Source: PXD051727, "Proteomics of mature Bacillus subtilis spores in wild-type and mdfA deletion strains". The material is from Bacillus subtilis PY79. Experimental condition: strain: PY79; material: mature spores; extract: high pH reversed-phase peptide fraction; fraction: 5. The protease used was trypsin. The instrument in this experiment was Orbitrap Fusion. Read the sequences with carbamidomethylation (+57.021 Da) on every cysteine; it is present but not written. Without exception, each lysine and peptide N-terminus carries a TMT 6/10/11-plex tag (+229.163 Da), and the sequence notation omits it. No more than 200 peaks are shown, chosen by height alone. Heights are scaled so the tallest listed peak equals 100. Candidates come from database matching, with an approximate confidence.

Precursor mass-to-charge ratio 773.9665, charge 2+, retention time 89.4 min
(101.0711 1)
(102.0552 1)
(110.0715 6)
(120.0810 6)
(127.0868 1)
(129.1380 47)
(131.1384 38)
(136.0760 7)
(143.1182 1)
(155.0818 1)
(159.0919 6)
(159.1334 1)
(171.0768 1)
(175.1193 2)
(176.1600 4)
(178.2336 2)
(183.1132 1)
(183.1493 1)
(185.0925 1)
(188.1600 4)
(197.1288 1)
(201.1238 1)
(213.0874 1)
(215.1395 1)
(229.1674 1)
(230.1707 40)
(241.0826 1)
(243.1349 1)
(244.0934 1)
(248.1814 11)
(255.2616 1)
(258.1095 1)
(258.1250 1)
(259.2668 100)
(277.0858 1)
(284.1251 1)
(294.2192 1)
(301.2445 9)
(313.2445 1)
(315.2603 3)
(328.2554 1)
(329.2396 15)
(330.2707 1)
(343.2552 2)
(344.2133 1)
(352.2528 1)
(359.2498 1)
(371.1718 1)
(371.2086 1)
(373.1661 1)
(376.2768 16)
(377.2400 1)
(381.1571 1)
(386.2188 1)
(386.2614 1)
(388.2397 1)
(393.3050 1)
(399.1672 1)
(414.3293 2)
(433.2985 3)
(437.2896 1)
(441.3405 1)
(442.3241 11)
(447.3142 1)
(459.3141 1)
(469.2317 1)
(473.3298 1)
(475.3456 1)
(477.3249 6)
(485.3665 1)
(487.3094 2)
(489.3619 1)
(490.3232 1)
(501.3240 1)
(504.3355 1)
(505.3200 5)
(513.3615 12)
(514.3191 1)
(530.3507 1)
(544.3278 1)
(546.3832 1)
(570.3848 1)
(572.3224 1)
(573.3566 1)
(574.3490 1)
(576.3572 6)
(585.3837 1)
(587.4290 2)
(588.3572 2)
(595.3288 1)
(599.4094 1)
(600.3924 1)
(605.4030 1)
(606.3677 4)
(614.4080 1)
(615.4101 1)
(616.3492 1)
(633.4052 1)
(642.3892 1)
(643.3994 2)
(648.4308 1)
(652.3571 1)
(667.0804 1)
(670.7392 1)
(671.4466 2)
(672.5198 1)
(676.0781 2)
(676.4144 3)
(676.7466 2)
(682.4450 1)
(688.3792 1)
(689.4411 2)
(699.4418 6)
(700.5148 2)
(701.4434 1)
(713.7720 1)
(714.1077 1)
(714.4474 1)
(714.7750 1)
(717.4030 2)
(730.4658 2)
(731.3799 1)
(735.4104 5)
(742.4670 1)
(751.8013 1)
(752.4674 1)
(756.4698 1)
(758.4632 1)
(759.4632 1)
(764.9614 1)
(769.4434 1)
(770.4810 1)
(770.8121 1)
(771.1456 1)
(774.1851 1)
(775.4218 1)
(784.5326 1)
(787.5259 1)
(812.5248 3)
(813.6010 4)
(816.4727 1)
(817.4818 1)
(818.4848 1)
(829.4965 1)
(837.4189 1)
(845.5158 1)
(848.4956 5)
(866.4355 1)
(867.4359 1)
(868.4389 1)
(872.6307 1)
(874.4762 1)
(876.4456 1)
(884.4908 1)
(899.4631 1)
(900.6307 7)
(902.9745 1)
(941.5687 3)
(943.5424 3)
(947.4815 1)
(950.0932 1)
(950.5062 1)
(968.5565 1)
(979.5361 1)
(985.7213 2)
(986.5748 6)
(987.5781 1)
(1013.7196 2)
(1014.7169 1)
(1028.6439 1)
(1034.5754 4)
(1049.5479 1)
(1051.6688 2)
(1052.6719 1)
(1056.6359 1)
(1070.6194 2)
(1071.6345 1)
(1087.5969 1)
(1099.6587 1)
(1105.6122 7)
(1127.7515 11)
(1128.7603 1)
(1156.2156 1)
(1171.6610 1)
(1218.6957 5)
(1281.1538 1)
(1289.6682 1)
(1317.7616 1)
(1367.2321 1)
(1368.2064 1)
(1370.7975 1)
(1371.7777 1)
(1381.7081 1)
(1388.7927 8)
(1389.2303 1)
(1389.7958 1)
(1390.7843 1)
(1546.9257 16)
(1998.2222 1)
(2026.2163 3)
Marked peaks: 102.0552 imm E, 129.1380 reporter, 131.1384 reporter, 159.0919 imm W, 230.1707 intact tag, 301.2445 a1, 329.2396 b1, 359.2498 y1-NH3, 371.2086 internal IAW, 376.2768 y1, 414.3293 a2, 442.3241 b2, 459.3141 y2-H2O, 477.3249 y2, 485.3665 a3, 513.3615 b3, 588.3572 y3-H2O, 606.3677 y3, 671.4466 a4, 699.4418 b4, 717.4030 y4-H2O, 735.4104 y4, 764.9614 prec-H2O++, 784.5326 a5, 812.5248 b5, 848.4956 y5, 941.5687 b6, 1034.5754 y6, 1070.6194 b7, 1087.5969 y7-H2O, 1105.6122 y7, 1171.6610 b8, 1218.6957 y8, 1546.9257 prec
Peptide candidates: {"VIAWLEETK": 0.99}
Modified residues: only the fixed ones
Formula: C67[13C]8H121N13[15N]2O19
Theoretical neutral mass: 1545.9172 Da
Share of listed intensity explained: 46%
Organism: Bacillus subtilis
Precursor neutral mass: 1545.918 Da